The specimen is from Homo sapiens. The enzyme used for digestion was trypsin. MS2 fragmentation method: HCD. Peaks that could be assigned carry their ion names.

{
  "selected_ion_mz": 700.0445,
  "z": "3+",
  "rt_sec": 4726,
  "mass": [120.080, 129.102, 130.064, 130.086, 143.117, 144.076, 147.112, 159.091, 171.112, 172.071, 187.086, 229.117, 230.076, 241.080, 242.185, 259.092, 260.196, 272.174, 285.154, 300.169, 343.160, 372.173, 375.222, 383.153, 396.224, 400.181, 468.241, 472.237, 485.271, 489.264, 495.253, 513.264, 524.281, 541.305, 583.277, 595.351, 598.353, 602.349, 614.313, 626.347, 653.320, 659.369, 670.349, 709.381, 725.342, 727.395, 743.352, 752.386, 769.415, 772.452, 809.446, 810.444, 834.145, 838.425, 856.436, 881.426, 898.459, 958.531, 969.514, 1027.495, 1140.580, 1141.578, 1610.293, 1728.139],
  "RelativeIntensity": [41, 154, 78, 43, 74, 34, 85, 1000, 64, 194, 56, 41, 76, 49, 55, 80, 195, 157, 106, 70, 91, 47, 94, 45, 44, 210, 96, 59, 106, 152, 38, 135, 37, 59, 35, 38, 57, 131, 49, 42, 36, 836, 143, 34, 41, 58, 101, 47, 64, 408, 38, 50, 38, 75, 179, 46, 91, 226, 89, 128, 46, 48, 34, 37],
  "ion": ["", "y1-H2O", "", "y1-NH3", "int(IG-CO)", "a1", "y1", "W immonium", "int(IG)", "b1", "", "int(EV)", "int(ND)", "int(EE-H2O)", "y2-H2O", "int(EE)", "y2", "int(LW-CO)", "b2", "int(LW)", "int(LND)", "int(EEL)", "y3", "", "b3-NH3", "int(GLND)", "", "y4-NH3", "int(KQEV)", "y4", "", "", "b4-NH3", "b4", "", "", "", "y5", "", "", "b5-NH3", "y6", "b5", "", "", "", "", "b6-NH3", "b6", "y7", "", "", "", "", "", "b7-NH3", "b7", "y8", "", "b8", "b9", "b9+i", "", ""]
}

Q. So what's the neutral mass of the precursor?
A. 2097.112 Da, found by subtracting 1.00728 from the m/z and multiplying the difference by 3.

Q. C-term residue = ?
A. Lysine (K).

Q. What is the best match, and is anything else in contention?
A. {"[Carbamyl]-QIKQEVEELWIGLNDLK": 0.99}

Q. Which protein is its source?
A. C-type mannose receptor 2 (MRC2, Q9UBG0), residues 432 to 448.

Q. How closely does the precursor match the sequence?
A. m/z calculated: 700.0441. Resulting error: +0.5 ppm.

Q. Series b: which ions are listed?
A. b1, b2, b4, b5, b6, b7, b8 and b9.

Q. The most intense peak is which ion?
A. It is W immonium at m/z 159.091: the immonium ion of tryptophan.